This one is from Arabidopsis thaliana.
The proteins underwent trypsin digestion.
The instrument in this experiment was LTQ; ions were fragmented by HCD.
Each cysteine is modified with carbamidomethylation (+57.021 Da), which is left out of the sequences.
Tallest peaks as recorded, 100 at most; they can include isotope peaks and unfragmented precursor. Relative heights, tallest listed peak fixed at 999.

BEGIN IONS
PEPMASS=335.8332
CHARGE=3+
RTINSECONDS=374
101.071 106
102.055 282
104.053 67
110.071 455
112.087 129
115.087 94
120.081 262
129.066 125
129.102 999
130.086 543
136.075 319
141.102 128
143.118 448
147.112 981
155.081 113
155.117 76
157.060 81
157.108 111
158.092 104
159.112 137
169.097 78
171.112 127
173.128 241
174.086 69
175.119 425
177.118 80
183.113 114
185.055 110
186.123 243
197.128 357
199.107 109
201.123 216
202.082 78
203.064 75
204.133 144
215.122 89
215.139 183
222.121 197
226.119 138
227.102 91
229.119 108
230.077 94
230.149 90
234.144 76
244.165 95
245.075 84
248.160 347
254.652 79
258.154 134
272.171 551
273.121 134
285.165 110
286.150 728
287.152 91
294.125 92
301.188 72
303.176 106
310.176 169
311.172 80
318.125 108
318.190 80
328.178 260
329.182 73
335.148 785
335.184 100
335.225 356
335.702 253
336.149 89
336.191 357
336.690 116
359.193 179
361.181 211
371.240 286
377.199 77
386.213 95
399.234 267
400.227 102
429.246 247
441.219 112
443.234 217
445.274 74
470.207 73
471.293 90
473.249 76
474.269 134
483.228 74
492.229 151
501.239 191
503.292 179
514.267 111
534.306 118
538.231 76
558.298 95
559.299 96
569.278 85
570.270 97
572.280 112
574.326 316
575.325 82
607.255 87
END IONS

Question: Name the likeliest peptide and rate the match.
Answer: REIDDETK
Confidence in the match: 99%
Other contenders: none in contention

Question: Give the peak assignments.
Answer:
| m/z | ion |
|---|---|
| 102.055 | E immonium |
| 112.087 | R-NH3 immonium |
| 129.102 | y_1-H2O |
| 130.086 | y_1-NH3 |
| 147.112 | y_1 |
| 230.149 | y_2-H2O |
| 248.160 | y_2 |
| 258.154 | a_2 |
| 286.150 | b_2 |
| 287.152 | b_2 isotope |
| 359.193 | y_3-H2O |
| 371.240 | a_3 |
| 377.199 | y_3 |
| 399.234 | b_3 |
| 492.229 | y_4 |
| 607.255 | y_5 |

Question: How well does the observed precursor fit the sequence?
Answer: The calculated m/z equals 335.8331; accordingly, the error equals +0.3 ppm.

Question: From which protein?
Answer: Bet v I/Major latex protein domain-containing protein (At4g23680, A0A178V4S8), residues 73 to 80; the same sequence is also encoded elsewhere (other genes: 1).